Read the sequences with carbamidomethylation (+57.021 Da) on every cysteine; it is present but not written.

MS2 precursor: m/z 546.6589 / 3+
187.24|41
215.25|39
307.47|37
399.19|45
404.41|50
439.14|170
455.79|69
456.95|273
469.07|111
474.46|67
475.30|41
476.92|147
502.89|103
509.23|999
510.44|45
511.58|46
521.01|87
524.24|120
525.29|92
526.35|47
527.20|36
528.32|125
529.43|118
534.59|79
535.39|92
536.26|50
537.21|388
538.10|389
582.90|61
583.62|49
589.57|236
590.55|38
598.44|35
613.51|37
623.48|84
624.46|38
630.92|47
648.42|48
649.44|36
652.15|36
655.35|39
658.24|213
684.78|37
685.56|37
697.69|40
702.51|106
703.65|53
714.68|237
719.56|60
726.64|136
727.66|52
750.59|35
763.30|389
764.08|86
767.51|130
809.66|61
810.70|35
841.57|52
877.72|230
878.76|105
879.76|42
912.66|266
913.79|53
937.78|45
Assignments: y3 +WIR (474.46), y5 +LD (702.51), y7 +PL (912.66), y7²⁺ (456.95), y8²⁺ +K (521.01), y10²⁺ +HH (658.24), y10³⁺ (439.14), y11²⁺ +L (714.68), y11³⁺ (476.92), y12²⁺ +P (763.30), y12³⁺ (509.23), b5 (598.44), b6 +K (726.64), b8²⁺ +PL (469.07), y4 or y9²⁺ (589.57), y5 M+1 (703.65), b6 M+1 (727.66), y7 M+1 (913.79)
Interpretation: IPLHHKPLLDWIR
Reliability: 99%
Not ruled out: none in contention
Mods: none | Formula: C79H124N22O16 | Monoisotopic mass: 1636.9566 Da | Mass error: -1.0 ppm | Backbone bonds with an ion: 7 of 12 | Protein match: DJ-1/PfpI domain-containing protein (SELMODRAFT_100248, D8RSJ4) | Location: 85-97 | Residues whose order the peaks leave open: P7-L8, L9-D10, W11-R13

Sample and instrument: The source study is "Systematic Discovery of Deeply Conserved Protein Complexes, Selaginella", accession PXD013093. The sample comes from Selaginella moellendorffii. The sample: run type: fraction series; material: green tissue; extract: native protein extract, size exclusion chromatography; fraction: SEC fraction 30. Protease for the digest: trypsin. Measurements were performed with Orbitrap Fusion Lumos as the instrument. Fragment tolerance: 0.5 m/z.